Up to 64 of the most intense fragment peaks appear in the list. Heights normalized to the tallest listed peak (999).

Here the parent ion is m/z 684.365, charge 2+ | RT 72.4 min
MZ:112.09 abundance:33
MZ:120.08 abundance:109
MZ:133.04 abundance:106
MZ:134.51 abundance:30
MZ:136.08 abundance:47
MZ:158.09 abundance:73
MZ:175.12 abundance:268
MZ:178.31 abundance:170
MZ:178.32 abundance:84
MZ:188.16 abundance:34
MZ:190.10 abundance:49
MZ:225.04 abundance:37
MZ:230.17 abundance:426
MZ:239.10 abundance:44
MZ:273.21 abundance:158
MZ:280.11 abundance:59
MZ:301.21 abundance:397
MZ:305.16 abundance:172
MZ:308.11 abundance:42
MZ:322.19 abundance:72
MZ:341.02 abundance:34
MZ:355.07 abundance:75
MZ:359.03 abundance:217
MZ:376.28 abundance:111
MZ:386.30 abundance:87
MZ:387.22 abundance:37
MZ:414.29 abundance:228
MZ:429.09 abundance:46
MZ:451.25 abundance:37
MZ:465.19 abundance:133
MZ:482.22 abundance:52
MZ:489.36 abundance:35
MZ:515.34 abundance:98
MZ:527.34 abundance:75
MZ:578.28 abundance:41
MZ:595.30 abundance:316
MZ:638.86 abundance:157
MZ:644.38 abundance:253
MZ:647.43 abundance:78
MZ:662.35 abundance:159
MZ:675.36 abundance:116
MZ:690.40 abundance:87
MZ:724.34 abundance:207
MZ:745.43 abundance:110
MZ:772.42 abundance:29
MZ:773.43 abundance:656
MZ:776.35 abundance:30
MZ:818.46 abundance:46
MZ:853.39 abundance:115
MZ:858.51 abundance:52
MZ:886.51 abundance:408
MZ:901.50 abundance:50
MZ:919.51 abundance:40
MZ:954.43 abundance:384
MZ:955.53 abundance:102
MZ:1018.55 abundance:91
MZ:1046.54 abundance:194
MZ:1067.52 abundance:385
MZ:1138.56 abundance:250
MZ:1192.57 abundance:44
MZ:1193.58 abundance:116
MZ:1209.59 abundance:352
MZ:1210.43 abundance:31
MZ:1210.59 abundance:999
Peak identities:
y1	175.12
y2	322.19
y3	482.22
y4	595.30
y5	724.34
y6	853.39
y7	954.43
y8	1067.52
b1	301.21
b2	414.29
b3	515.34
b4	644.38
b5	773.43
b6	886.51
b7	1046.54
y1-NH3	158.09
y2-NH3	305.16
y3-NH3	465.19
y4-NH3	578.28
a1	273.21
a2	386.30
a5	745.43
a6	858.51
a7	1018.55
precursor-H2O 2+	675.36
C(cam)F-CO internal	280.11
C(cam)F internal	308.11
Imm-R-NH3	112.09
Imm-F	120.08
Imm-C(cam)	133.04
cleaved tag	230.17
Match: (tmt)-AITEELC(cam)FR [very high, 99%]
Mods: a TMT 6/10/11-plex tag on the N-terminus and carbamidomethylation on C7
Calculated monoisotopic mass: 1366.7118 Da
Explained intensity: 61%
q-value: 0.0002
Neutral mass: 1366.715 Da
Probably co-isolated: (tmt)-SPIYQTVTATDGTIK(tmt) (3+), giving y1 376.28, y2 489.36, b3 527.34, y4 647.43, b4 690.40, b5 818.46, b6 919.51

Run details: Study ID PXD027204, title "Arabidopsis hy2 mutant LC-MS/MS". Source organism: Arabidopsis thaliana. Conditions of this sample: strain: Col-4; material: seedlings; genotype: wild type; medium: half-strength Murashige and Skoog, 1% sucrose, agar; fraction: 5. The protease here was trypsin. Instrument used: Orbitrap Fusion Lumos. Fragmentation used: HCD.